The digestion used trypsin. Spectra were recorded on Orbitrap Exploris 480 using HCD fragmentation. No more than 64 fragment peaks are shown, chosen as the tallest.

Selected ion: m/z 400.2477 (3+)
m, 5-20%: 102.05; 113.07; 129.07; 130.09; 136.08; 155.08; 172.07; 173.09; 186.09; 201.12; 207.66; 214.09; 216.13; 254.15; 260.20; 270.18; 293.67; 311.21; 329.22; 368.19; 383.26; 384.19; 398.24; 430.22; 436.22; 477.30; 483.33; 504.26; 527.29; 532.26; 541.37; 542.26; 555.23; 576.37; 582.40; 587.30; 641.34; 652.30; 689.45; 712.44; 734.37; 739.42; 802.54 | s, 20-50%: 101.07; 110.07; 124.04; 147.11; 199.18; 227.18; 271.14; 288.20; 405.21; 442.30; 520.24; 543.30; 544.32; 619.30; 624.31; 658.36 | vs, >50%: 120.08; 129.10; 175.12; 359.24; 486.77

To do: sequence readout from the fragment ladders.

The neutral mass calculated from the precursor m/z 400.2477 and charge 3+ is 1197.721 Da.

y series, read from the C-terminus, beginning at water plus a proton (19.018):
y1 175.12: +156.10 = R
y2 288.20: +113.08 = L/I
y3 359.24: +71.04 = A
y5 544.32: +185.08 = a mass that would fit A + N, or G + Q
y6 658.36: +114.04 = N
From the final y ion to the full peptide (MH+): 540.37 = an unresolved gap

b series read N-terminus first; origin at a proton (1.007):
b2 216.13: +215.12 = a mass that would fit K + S
b3 329.22: +113.09 = L/I
b4 442.30: +113.08 = L/I
b5 541.37: +99.07 = V
b7 712.44: +171.07 = a mass that would fit G + N

The complement of y 544.32 lies 57.02 from b 712.44: G
The complement of y 359.24 lies 128.06 from b 712.44: Q

Result: {215.12}LLVNGQALR, incomplete where a mass is shown. Leu and Ile weigh the same, so both are written L.

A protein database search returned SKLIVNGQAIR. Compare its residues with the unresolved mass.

The gap of 215.12 is SK, calculated 215.127.
The peptide's calculated mass is 1197.719 Da.

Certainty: confident
Annotated peaks: y1 175.12, y2 288.20, y3 359.24, y5 544.32, y6 658.36, b2 216.13, b3 329.22, b4 442.30, b5 541.37, b7 712.44, y5-NH3 527.29, y6-NH3 641.34, b3-H2O 311.21, int VNG 271.14, immonium Q 101.07